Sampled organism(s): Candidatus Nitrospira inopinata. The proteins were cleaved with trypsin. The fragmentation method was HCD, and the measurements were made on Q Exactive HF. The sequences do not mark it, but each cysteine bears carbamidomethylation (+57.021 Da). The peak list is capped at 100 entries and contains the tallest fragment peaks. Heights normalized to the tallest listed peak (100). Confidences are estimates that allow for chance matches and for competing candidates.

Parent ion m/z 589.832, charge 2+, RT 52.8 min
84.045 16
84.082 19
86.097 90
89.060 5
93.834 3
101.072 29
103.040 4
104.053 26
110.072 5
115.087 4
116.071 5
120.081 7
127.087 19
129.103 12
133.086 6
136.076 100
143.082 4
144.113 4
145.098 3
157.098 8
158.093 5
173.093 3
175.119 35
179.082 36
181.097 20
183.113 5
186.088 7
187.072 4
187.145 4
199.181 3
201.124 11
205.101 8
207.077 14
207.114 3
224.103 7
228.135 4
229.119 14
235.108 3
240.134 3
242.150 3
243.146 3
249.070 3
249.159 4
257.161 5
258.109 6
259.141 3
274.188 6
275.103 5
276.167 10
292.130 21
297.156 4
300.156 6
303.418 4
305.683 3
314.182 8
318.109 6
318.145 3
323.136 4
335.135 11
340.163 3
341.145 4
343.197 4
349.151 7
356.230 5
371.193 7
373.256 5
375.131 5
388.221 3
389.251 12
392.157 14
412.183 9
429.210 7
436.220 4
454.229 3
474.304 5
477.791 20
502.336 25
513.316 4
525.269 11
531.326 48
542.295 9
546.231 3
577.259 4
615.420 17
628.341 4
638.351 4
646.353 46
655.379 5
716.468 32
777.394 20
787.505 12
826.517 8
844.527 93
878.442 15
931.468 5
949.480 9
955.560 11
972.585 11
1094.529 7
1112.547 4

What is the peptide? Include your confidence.
[+43.0058]-YQGATILLTR
Confidence: 85%
Other candidates: none close

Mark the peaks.
| m/z | ion |
|---|---|
| 136.08 | immonium Y |
| 844.53 | y8 |
| 86.10 | immonium L/I |
| 179.08 | a1 |
| 175.12 | y1 |
| 716.47 | y6 |
| 101.07 | immonium Q |
| 502.34 | y4 |
| 477.79 | y9-H2O++ |
| 615.42 | y5 |
| 84.05 | immonium Q-NH3 |
| 207.08 | b1 |
| 392.16 | b3 |
| 787.51 | y7 |
| 389.25 | y3 |
| 335.14 | b2 |
| 955.56 | y9-NH3 |
| 972.59 | y9 |
| 276.17 | y2 |
| 826.52 | y8-H2O |
| 186.09 | internal QG |
| 318.11 | b2-NH3 |
| 158.09 | y1-NH3 |
| 375.13 | b3-NH3 |
| 343.20 | internal GATI |
| 173.09 | internal AT |
| 546.23 | b5-H2O |
| 145.10 | internal AT-CO |
| 259.14 | y2-NH3 |

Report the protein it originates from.
3-isopropylmalate dehydratase small subunit (leuD, A0A0S4KR39), residues 65 to 74.